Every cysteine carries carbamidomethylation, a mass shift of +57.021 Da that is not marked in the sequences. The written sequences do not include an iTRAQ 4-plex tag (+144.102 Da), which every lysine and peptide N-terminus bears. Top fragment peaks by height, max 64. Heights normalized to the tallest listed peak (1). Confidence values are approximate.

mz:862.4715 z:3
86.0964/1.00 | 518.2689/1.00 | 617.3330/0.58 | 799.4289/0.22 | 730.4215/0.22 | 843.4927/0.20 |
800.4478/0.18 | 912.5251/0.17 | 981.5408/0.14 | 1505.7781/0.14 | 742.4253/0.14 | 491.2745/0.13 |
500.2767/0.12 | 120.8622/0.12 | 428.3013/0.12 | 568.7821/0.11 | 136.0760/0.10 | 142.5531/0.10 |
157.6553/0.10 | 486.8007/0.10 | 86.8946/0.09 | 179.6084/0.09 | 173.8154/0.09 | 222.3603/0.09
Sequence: VALQDAGLSVSDIDDVILVGGQTR (confidence 90%)
Modifications: only the fixed ones; Molecular formula: C108[13C]3H189N30[15N]O39; Precursor error: +3.7 ppm; Bond coverage: 8 of 23; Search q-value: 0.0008; Order not shown by the fragments: V1-L3, Q4-A6, S9-V16, G20-R24
Peak assignments: 86.0964 (Imm-L/I); 428.3013 (b3); 518.2689 (y5); 617.3330 (y6); 730.4215 (y7); 742.4253 (b6); 799.4289 (b7); 843.4927 (y8); 912.5251 (b8); 981.5408 (b9-H2O)

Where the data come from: Sample details: organism: Helicobacter pylori. Digested with trypsin.